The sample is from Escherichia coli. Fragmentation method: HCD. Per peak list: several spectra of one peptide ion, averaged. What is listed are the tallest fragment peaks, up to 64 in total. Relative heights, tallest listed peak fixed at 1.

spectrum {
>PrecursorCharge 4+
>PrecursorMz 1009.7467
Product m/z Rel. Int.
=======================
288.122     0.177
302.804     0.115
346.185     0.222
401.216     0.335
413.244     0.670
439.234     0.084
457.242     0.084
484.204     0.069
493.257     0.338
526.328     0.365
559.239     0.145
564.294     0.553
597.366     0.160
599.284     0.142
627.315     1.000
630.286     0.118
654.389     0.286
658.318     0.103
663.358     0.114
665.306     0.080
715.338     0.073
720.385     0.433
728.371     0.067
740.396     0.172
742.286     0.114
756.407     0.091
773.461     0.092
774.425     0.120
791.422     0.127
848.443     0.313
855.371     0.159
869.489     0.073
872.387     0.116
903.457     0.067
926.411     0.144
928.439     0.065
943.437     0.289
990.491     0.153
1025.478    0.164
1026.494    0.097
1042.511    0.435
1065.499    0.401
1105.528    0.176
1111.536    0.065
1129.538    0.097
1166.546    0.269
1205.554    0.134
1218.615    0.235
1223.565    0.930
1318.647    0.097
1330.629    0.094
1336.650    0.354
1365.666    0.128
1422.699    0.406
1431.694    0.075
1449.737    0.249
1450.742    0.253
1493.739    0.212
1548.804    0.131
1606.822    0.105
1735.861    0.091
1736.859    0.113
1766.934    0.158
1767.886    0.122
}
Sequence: LANDANC(cam)LAVSEAVDGAAAGAQTVFAVIIGTGC(cam)GAGVAFNGR, fairly high
Chemical formula: C171H275N51O58S2; Calculated monoisotopic mass: 4034.9578 Da; Explained intensity: 52%; From protein: Fructokinase (mak, P23917); Residues: 102-143; Organism: Escherichia coli; Order not shown by the fragments: L1-N6, C7-A9, E12-A26, G32-C33, N40-R42
Peak annotations: internal SEA = 288.122, y3 = 346.185, y4 = 493.257, y5 = 564.294, b6 = 599.284, y6 = 663.358, y7 = 720.385, b7-NH3 = 742.286, y8 = 791.422, y9 = 848.443, b8-NH3 = 855.371, b9-NH3 = 926.411, b9 = 943.437, b10-NH3 = 1025.478, b10-NH3 isotope = 1026.494, b10 = 1042.511, y11 = 1065.499, b11-H2O = 1111.536, b11 = 1129.538, y12 = 1166.546, y13-H2O = 1205.554, y13 = 1223.565, y14-H2O = 1318.647, y14 = 1336.650, y15 = 1449.737, y15 isotope = 1450.742, y16 = 1548.804, y37-NH3 2+ = 1767.886